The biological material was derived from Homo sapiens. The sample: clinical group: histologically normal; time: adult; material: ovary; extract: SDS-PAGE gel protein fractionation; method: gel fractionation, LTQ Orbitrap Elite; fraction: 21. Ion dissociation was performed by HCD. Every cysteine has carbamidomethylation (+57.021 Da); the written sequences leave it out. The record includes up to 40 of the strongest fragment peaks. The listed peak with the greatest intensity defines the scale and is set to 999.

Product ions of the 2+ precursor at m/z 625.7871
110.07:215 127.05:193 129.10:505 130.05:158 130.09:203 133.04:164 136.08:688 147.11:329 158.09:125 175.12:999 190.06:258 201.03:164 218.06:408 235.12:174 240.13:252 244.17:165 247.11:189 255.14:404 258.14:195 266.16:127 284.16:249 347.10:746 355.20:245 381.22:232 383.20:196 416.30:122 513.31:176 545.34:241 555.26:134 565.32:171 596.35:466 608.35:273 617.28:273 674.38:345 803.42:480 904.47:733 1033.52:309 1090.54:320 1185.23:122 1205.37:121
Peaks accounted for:
y1 +R: 175.12
y3 +KI: 416.30
y4 +E: 545.34
y5 +E: 674.38
y6 +E: 803.42
y7 +T: 904.47
y8 +E: 1033.52
y9 +G: 1090.54
b2 +CG: 218.06
b3 +E: 347.10
y1-NH3: 158.09
a1: 133.04
a2: 190.06
parent-NH3++: 617.28
EK-H2O internal: 240.13
EK internal: 258.14
Top candidate: CGETEEEKIR (secure)
PTMs: only the fixed ones | Precursor mass error: -1.0 ppm | Intensity explained: 50%